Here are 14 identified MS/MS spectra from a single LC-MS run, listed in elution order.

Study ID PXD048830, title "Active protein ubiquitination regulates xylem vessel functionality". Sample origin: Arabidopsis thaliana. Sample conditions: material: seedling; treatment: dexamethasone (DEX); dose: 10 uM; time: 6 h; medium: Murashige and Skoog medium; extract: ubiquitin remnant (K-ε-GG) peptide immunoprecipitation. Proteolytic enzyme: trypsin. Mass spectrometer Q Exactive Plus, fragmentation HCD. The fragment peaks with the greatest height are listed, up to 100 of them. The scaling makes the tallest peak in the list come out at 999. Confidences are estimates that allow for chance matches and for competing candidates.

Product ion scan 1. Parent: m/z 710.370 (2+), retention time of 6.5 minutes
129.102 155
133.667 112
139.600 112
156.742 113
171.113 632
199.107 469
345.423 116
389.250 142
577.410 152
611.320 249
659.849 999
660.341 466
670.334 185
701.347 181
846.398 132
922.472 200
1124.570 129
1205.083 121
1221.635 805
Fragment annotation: 389.250: y2+ +K[GG]K | 922.472: y7+ | 1124.570: y9+ +TT | 1221.635: y10+ +P | 611.320: y10++ | 659.849: y11++ +P | 199.107: b2+ +TP | 129.102: y1-H2O+ | 171.113: a2+
First choice: TPPTTTTTTEK[GG]K
Assignment confidence: 90%

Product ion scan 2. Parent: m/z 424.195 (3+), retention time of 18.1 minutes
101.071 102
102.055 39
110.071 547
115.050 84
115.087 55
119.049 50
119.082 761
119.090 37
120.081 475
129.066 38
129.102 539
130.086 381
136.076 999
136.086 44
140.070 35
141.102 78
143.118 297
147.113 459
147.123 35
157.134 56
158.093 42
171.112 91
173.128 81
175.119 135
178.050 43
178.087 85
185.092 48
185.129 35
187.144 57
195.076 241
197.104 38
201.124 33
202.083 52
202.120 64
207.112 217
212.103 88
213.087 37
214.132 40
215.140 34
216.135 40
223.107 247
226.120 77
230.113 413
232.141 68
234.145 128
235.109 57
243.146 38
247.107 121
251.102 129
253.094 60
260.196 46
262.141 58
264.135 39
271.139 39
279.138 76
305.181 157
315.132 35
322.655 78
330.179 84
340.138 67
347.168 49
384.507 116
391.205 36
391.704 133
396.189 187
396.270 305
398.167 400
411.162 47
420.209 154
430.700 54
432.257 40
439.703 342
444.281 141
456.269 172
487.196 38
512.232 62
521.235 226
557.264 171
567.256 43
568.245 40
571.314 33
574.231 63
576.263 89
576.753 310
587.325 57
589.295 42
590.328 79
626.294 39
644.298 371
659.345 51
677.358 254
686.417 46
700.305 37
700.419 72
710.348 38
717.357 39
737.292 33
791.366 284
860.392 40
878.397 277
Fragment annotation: 147.113: y1+ +K | 234.145: y2+ +S | 305.181: y3+ +A | 420.209: y4+ +D | 557.264: y5+ +H | 279.138: y5++ | 644.298: y6+ +S | 322.655: y6++ | 791.366: y7+ +F | 396.189: y7++ | 878.397: y8+ +S | 439.703: y8++ | 521.235: y9++ +Y | 230.113: b2+ +TQ | 129.102: y1-H2O+ | 130.086: y1-NH3+ | 216.135: y2-H2O+ | 626.294: y6-H2O+ | 860.392: y8-H2O+ | 430.700: y8-H2O++ | 512.232: y9-H2O++ | 576.263: y10-H2O++ | 576.753: y10-NH3++ | 212.103: b2-H2O+ | 213.087: b2-NH3+ | 202.120: a2+ | 207.112: int. SF-CO | 223.107: int. YS-CO | 235.109: int. SF | 251.102: int. YS | 253.094: int. HD | 398.167: int. YSF | 411.162: int. SHDA | 487.196: int. FSHD | 101.071: imm Q | 110.071: imm H | 120.081: imm F | 136.076: imm Y
First choice: TQYSFSHDASK
Assignment confidence: 99%

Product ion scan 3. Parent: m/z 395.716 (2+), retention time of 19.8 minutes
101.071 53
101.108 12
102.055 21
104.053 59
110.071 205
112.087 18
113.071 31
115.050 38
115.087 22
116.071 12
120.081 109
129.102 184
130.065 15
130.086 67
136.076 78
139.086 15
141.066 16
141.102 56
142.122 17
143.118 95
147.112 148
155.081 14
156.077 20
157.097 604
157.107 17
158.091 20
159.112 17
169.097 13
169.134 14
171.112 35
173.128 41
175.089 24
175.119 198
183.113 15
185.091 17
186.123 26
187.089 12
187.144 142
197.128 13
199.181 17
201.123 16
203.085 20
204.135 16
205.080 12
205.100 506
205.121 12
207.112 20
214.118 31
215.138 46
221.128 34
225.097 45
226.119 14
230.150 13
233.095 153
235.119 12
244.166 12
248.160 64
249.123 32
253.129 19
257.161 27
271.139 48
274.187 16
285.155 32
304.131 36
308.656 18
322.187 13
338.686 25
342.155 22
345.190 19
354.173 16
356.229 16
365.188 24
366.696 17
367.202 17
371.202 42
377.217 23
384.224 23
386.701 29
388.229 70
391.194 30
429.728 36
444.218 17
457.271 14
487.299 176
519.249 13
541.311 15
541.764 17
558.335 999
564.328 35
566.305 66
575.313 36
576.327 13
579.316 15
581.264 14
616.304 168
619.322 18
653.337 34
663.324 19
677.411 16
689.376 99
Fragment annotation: 175.119: y1+ +R | 274.187: y2+ +V | 388.229: y3+ +N | 487.299: y4+ +V | 558.335: y5+ +A | 689.376: y6+ +M | 345.190: y6++ | 233.095: b2+ +TM | 304.131: b3+ +A | 157.107: y1-H2O+ | 158.091: y1-NH3+ | 257.161: y2-NH3+ | 371.202: y3-NH3+ | 541.311: y5-NH3+ | 205.100: a2+ | 143.118: int. AV-CO | 171.112: int. AV | 175.089: int. MA-CO | 186.123: int. VN-CO | 203.085: int. MA | 214.118: int. VN | 285.155: int. AVN | 384.224: int. AVNV | 104.053: imm M | 112.087: imm R-NH3
First choice: TMAVNVR
Assignment confidence: 99%

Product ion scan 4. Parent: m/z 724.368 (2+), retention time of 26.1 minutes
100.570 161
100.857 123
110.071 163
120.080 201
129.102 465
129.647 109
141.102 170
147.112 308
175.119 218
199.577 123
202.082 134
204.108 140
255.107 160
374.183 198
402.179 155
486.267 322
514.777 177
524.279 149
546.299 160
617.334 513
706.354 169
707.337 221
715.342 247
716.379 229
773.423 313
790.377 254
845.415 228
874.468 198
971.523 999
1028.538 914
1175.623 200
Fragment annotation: 175.119: y1+ +R | 546.299: y3+ +K[GG]E | 617.334: y4+ +A | 773.423: y6+ +GV | 874.468: y7+ +T | 971.523: y8+ +P | 486.267: y8++ | 1028.538: y9+ +G | 514.777: y9++ | 1175.623: y10+ +F | 255.107: b4-H2O+ | 402.179: b5-H2O+ | 202.082: int. GGS | 120.080: imm F
First choice: AGGSFGPTGVAK[GG]ER
Assignment confidence: 99%

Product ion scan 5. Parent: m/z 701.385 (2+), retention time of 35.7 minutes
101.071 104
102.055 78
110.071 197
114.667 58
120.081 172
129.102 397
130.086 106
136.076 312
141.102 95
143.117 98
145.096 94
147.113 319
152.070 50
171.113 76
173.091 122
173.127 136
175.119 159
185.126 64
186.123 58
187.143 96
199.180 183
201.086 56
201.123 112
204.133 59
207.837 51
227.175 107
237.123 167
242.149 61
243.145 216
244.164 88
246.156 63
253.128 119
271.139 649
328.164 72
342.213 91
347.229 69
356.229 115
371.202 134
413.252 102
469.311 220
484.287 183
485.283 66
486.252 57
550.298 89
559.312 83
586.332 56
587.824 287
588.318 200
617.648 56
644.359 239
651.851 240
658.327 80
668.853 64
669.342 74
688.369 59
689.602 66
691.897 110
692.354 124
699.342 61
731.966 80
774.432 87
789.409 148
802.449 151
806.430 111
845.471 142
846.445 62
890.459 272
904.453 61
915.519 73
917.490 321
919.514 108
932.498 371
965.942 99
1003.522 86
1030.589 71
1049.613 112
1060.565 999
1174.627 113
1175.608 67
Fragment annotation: 175.119: y1+ +R | 246.156: y2+ +A | 559.312: y5+ +ELA | 688.369: y6+ +E | 789.409: y7+ +T | 890.459: y8+ +T | 1060.565: y10+ +GL | 651.851: y11++ +K[GG] | 342.213: b2+ +VK[GG] | 413.252: y4-NH3+ | 102.055: imm E
First choice: VK[GG]GLTTEELAAR
Assignment confidence: 99%

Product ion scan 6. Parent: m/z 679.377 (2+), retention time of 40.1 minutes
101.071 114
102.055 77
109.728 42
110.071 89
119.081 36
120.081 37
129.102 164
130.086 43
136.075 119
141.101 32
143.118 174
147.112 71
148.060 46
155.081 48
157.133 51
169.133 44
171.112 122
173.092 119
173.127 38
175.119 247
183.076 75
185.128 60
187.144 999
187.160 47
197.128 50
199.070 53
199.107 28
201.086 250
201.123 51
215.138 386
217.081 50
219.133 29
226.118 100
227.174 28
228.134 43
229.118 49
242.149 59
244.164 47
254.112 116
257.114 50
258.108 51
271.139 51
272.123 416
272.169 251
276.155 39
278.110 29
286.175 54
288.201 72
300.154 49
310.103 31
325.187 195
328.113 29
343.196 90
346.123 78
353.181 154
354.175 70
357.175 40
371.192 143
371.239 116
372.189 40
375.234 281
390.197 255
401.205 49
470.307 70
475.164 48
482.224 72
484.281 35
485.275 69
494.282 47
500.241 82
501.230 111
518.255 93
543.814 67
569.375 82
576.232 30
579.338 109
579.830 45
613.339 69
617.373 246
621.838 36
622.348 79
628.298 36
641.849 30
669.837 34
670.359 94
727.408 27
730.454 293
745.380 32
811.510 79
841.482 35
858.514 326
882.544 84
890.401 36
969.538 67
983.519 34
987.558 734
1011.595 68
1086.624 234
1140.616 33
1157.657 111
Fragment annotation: 175.119: y1+ +R | 288.201: y2+ +I | 375.234: y3+ +S | 617.373: y4+ +K[GG] | 730.454: y5+ +L | 858.514: y6+ +Q | 987.558: y7+ +E | 494.282: y7++ | 1086.624: y8+ +V | 543.814: y8++ | 1157.657: y9+ +A | 579.338: y9++ | 201.086: b2+ +EA | 272.123: b3+ +A | 371.192: b4+ +V | 500.241: b5+ +E | 628.298: b6+ +Q | 983.519: b8+ +LK[GG] | 841.482: y6-NH3+ | 969.538: y7-H2O+ | 485.275: y7-H2O++ | 183.076: b2-H2O+ | 254.112: b3-H2O+ | 353.181: b4-H2O+ | 482.224: b5-H2O+ | 102.055: a1+ | 173.092: a2+ | 343.196: a4+ | 670.359: precursor-H2O++ | 143.118: int. AV-CO | 171.112: int. AV | 173.127: int. SI-CO | 201.123: int. SI | 229.118: int. VE | 242.149: int. QL | 258.108: int. EQ | 300.154: int. AVE | 357.175: int. VEQ | 101.071: imm Q
First choice: EAAVEQLK[GG]SIR
Assignment confidence: 99%

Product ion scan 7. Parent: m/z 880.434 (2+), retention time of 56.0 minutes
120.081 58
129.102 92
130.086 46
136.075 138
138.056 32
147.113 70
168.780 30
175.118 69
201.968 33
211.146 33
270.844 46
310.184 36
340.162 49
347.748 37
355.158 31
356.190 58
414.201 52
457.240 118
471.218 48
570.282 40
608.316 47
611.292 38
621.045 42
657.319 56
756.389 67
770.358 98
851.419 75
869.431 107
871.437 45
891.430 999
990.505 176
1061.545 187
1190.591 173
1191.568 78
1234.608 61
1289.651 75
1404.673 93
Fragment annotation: 175.118: y1+ +R | 608.316: y5+ | 891.430: y8+ +PGE | 990.505: y9+ +V | 1061.545: y10+ +A | 1190.591: y11+ +E | 1289.651: y12+ +V | 1404.673: y13+ +D | 356.190: b2+ +[Acetyl]-AK[GG] | 471.218: b3+ +D | 570.282: b4+ +V | 770.358: b6+ +EA | 869.431: b7+ +V | 851.419: b7-H2O+ | 1191.568: b11-H2O+ | 871.437: precursor-H2O++ | 457.240: int. K[GG]DV | 120.081: imm F
First choice: [Acetyl]-AK[GG]DVEAVPGEGFQTR
Assignment confidence: 99%

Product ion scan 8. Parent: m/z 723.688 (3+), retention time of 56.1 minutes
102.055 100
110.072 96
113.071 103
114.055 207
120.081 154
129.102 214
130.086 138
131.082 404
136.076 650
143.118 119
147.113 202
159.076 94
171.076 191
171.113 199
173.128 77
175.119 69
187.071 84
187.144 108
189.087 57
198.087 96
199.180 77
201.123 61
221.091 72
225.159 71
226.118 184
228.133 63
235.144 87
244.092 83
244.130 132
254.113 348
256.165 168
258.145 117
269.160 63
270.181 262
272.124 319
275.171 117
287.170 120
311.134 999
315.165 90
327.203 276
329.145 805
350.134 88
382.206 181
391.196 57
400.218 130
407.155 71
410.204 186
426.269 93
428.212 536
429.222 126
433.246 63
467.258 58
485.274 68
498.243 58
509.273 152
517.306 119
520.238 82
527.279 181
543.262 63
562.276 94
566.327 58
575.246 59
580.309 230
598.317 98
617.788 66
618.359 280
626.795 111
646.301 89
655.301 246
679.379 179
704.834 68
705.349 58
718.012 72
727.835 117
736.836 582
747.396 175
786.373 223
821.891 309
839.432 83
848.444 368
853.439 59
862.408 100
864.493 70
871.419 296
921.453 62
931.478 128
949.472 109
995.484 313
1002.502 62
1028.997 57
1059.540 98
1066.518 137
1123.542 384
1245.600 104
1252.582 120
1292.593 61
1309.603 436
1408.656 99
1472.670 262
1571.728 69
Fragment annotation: 147.113: y1+ +K | 275.171: y2+ +Q | 517.306: y3+ +K[GG] | 618.359: y4+ +T | 747.396: y5+ +E | 848.444: y6+ +T | 995.484: y7+ +M[Oxidation] | 498.243: y7++ | 1066.518: y8+ +A | 1123.542: y9+ +G | 562.276: y9++ | 1252.582: y10+ +E | 626.795: y10++ | 1309.603: y11+ +G | 655.301: y11++ | 1472.670: y12+ +Y | 736.836: y12++ | 1571.728: y13+ +V | 786.373: y13++ | 821.891: y14++ +A | 871.419: y15++ +V | 949.472: y17++ +GV | 114.055: b1+ +[Acetyl]-A | 171.076: b2+ +G | 272.124: b3+ +T | 329.145: b4+ +G | 428.212: b5+ +V | 527.279: b6+ +V | 598.317: b7+ +A | 129.102: y1-H2O+ | 130.086: y1-NH3+ | 258.145: y2-NH3+ | 931.478: y7-CH4SO+ | 1059.540: y9-CH4SO+ | 617.788: y10-H2O++ | 1245.600: y11-CH4SO+ | 1292.593: y11-NH3+ | 646.301: y11-H2O++ | 704.834: y12-CH4SO++ | 727.835: y12-H2O++ | 862.408: y15-H2O++ | 254.113: b3-H2O+ | 311.134: b4-H2O+ | 410.204: b5-H2O+ | 509.273: b6-H2O+ | 580.309: b7-H2O+ | 679.379: b8-H2O+ | 244.130: a3+ | 400.218: a5+ | 718.012: precursor-NH3+++ | 131.082: int. GT-CO | 143.118: int. VA-CO | 159.076: int. GT | 171.113: int. VA | 187.071: int. GE | 221.091: int. YG | 244.092: int. GEG | 256.165: int. GVV | 270.181: int. VVA | 315.165: int. GTGV | 327.203: int. GVVA | 350.134: int. YGE | 391.196: int. AVYG | 407.155: int. YGEG | 433.246: int. VAVY | 102.055: imm E | 136.076: imm Y
First choice: [Acetyl]-AGTGVVAVYGEGAM[Oxidation]TETK[GG]QK
Assignment confidence: 99%

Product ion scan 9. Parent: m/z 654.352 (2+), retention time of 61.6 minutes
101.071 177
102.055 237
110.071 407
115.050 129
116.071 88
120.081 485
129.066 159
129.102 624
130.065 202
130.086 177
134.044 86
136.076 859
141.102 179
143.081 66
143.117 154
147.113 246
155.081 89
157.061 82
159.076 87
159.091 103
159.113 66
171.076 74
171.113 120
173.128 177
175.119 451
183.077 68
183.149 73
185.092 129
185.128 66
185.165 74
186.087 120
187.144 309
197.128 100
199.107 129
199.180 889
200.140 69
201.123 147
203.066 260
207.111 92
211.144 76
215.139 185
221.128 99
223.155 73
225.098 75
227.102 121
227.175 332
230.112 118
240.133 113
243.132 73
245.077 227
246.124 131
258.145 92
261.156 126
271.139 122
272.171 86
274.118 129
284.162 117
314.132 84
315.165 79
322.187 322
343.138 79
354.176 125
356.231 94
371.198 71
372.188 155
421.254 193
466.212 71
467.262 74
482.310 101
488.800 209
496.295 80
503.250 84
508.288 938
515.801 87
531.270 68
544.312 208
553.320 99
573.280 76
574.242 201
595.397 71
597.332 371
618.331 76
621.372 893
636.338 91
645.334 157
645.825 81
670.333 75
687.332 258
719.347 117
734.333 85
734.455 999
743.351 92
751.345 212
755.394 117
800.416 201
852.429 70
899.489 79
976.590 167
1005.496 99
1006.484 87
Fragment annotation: 175.119: y1+ +R | 322.187: y2+ +F | 421.254: y3+ +V | 508.288: y4+ +S | 621.372: y5+ +L | 734.455: y6+ +L | 976.590: y7+ +K[GG] | 488.800: y7++ | 553.320: y8++ +E | 203.066: b2+ +SD | 574.242: b4+ +EK[GG] | 687.332: b5+ +L | 800.416: b6+ +L | 544.312: y8-H2O++ | 102.055: imm E | 120.081: imm F
First choice: SDEK[GG]LLSVFR
Assignment confidence: 99%

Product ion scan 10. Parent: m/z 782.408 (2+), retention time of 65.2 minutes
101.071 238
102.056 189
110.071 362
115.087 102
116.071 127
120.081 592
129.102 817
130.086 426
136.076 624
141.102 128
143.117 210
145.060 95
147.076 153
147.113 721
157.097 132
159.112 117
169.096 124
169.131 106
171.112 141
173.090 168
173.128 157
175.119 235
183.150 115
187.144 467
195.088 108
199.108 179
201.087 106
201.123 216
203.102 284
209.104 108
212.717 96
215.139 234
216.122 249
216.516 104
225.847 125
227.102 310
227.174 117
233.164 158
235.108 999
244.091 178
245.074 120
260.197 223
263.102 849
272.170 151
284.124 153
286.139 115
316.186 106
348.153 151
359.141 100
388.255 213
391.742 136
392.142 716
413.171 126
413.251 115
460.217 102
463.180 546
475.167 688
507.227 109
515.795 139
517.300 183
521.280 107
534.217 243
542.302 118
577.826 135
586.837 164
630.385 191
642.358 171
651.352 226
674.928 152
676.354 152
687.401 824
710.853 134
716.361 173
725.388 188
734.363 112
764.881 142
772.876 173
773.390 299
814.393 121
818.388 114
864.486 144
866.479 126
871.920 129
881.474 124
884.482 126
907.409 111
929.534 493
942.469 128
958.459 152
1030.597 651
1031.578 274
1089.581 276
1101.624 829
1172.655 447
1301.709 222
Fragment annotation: 147.113: y1+ +K | 260.197: y2+ +L | 388.255: y3+ +Q | 517.300: y4+ +E | 630.385: y5+ +L | 687.401: y6+ +G | 929.534: y7+ +K[GG] | 1030.597: y8+ +T | 515.795: y8++ | 1101.624: y9+ +A | 1172.655: y10+ +A | 586.837: y10++ | 1301.709: y11+ +E | 651.352: y11++ | 263.102: b2+ +DF | 392.142: b3+ +E | 463.180: b4+ +A | 534.217: b5+ +A | 129.102: y1-H2O+ | 130.086: y1-NH3+ | 542.302: y9-H2O++ | 577.826: y10-H2O++ | 642.358: y11-H2O++ | 235.108: a2+ | 773.390: precursor-H2O++ | 143.117: int. GL-CO | 171.112: int. GL | 173.090: int. AT | 201.087: int. EA | 348.153: int. FEA | 413.251: int. K[GG]GL | 101.071: imm Q | 102.056: imm E | 120.081: imm F
First choice: DFEAATK[GG]GLEQLK
Assignment confidence: 99%

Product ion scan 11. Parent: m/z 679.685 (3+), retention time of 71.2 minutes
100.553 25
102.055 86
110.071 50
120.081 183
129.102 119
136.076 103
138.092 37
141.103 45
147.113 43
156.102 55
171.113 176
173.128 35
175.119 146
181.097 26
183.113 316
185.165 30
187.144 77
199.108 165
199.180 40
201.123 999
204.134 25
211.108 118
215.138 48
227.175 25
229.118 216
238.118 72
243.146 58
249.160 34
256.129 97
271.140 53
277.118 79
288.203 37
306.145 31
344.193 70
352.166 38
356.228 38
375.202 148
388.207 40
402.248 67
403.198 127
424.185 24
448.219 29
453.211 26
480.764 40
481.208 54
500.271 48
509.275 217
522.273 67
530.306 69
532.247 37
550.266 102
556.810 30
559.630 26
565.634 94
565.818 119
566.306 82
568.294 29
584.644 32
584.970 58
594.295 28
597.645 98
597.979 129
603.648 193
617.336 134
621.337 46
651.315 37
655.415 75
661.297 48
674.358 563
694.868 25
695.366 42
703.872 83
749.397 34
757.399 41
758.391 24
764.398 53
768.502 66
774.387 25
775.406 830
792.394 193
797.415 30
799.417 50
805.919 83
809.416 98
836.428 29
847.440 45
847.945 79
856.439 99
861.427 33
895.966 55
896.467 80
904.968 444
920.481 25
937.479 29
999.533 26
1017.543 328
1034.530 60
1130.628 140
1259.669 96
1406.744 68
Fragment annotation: 175.119: y1+ +R | 288.203: y2+ +I | 402.248: y3+ +N | 530.306: y4+ +Q | 617.336: y5+ +S | 674.358: y6+ +G | 775.406: y7+ +T | 388.207: y7++ | 1017.543: y8+ +K[GG] | 509.275: y8++ | 1130.628: y9+ +I | 565.818: y9++ | 1259.669: y10+ +E | 1406.744: y11+ +F | 703.872: y11++ | 805.919: y13++ +GF | 856.439: y14++ +T | 904.968: y15++ +P | 603.648: y15+++ | 229.118: b2+ +EV | 757.399: y7-H2O+ | 999.533: y8-H2O+ | 500.271: y8-H2O++ | 556.810: y9-H2O++ | 621.337: y10-H2O++ | 694.868: y11-H2O++ | 695.366: y11-NH3++ | 847.440: y14-H2O++ | 895.966: y15-H2O++ | 211.108: b2-H2O+ | 102.055: a1+ | 201.123: a2+ | 171.113: int. PT-CO | 181.097: int. PT-H2O | 199.108: int. PT | 238.118: int. PTG-H2O | 256.129: int. PTG | 277.118: int. FE | 306.145: int. TGF | 344.193: int. K[GG]T | 352.166: int. GFF | 356.228: int. IK[GG] | 403.198: int. PTGF | 424.185: int. FFE | 453.211: int. TGFF | 481.208: int. GFFE | 550.266: int. PTGFF | 120.081: imm F | 847.945: y14-H2O++ iso1 | 896.467: y15-H2O++ iso1
First choice: EVPTGFFEIK[GG]TGSQNIR
Assignment confidence: 99%

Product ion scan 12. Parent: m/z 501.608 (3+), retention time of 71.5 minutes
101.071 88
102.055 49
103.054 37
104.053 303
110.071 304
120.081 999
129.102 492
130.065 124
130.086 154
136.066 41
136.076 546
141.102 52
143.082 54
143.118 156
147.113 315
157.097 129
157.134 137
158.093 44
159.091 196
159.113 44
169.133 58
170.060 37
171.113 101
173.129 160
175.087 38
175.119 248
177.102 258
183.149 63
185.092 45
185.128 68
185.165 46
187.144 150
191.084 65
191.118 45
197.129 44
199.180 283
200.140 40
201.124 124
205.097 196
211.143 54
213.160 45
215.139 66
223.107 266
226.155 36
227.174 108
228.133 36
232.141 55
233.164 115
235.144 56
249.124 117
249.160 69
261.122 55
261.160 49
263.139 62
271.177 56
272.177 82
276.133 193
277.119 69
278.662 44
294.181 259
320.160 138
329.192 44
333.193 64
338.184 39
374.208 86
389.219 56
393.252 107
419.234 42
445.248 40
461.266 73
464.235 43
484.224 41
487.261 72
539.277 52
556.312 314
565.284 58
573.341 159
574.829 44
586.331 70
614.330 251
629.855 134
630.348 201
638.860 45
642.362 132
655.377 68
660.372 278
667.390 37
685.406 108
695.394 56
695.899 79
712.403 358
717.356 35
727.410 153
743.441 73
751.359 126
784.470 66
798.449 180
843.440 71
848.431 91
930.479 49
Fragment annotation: 147.113: y1+ +K | 294.181: y2+ +F | 393.252: y3+ +V | 197.129: y3++ | 556.312: y4+ +Y | 278.662: y4++ | 655.377: y5+ +V | 712.403: y6+ +G | 843.440: y7+ +M | 930.479: y8+ +S | 226.155: b2+ +KP | 389.219: b3+ +Y | 573.341: b5+ +IA | 660.372: b6+ +S | 848.431: b8+ +MG | 129.102: y1-H2O+ | 130.086: y1-NH3+ | 642.362: b6-H2O+ | 320.160: int. GVY | 374.208: int. PYI | 445.248: int. PYIA | 104.053: imm M | 120.081: imm F | 136.076: imm Y
First choice: KPYIASMGVYVFK
Assignment confidence: 99%

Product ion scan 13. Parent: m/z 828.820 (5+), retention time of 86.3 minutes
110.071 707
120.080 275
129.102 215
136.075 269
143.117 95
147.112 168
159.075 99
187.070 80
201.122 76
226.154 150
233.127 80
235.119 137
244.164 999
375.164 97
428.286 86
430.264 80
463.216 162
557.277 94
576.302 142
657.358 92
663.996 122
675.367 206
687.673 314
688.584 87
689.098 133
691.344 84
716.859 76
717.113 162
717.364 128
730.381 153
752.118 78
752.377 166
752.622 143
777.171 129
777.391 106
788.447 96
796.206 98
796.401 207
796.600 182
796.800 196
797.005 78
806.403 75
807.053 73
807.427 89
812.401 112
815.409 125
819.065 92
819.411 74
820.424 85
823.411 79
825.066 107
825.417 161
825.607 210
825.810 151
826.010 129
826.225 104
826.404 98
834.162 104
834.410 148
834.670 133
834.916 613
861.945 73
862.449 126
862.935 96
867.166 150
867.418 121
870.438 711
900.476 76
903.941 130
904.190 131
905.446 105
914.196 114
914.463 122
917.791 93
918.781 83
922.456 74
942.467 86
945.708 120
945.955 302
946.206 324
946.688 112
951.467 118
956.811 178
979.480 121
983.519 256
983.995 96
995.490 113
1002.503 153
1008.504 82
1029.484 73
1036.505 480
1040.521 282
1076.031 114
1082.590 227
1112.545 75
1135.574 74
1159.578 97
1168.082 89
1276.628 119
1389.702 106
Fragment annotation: 147.112: y1+ +K | 244.164: y2+ +P | 430.264: y4+ +SV | 807.427: y7+ +MFV | 922.456: y8+ +D | 979.480: y9+ +G | 1036.505: y10+ +G | 1135.574: y11+ +V | 834.916: y16++ | 995.490: y19++ +PSH | 663.996: y19+++ | 687.673: y20+++ +A | 917.791: y26+++ | 375.164: b3+ +YPN | 730.381: b5+ +LK[GG] | 900.476: b7+ +GI | 1276.628: b10+ +NFD | 1389.702: b11+ +L | 812.401: b13++ +PH | 861.945: b14++ +V | 1040.521: b17++ +IED | 1076.031: b18++ +A | 1168.082: b20++ +PS | 956.811: b25+++ | 1002.503: b26+++ +H | 129.102: y1-H2O+ | 226.154: y2-H2O+ | 905.446: y8-NH3+ | 777.391: y15-H2O++ | 826.404: y16-NH3++ | 1159.578: b20-NH3++ | 233.127: a2+ | 825.417: precursor-NH3^5 | 159.075: int. DA-CO | 187.070: int. DA | 235.119: int. PH | 110.071: imm H | 120.080: imm F | 136.075: imm Y | 862.449: b14++ iso1
First choice: YPNLK[GG]GINFDLPHVIEDAPSHPGIEHVGGDMFVSVPK
Assignment confidence: 99%

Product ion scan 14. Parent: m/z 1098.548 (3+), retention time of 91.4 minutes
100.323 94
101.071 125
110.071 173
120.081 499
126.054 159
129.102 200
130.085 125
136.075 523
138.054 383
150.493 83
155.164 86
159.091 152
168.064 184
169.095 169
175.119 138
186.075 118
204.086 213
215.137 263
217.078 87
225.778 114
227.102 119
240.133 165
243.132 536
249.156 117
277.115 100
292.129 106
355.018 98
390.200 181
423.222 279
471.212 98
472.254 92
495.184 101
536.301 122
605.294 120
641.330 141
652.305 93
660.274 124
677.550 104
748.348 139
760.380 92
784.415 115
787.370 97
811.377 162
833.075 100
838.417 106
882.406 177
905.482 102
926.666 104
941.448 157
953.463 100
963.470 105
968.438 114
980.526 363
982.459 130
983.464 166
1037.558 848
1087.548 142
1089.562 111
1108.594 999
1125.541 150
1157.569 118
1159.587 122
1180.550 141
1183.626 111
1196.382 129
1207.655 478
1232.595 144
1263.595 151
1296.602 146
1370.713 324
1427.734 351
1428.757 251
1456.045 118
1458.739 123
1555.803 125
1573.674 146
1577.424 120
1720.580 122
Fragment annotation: 423.222: y3+ +FEK | 536.301: y4+ +I | 784.415: y6+ +TF | 980.526: y8+ +PV | 1037.558: y9+ +G | 1108.594: y10+ +A | 1207.655: y11+ +V | 1370.713: y12+ +Y | 1427.734: y13+ +G | 1555.803: y15+ +GA | 243.132: b2+ +IE | 390.200: b3+ +F | 1157.569: b23++ | 129.102: y1-H2O+ | 130.085: y1-NH3+ | 787.370: b15-H2O++ | 953.463: b19-H2O++ | 215.137: a2+ | 217.078: int. SE | 277.115: int. EF | 292.129: int. SFG | 120.081: imm F | 136.075: imm Y
First choice: IEFPGSK[GG]AVSEASSSFGAGYVAGPVTFIFEK
Assignment confidence: 90%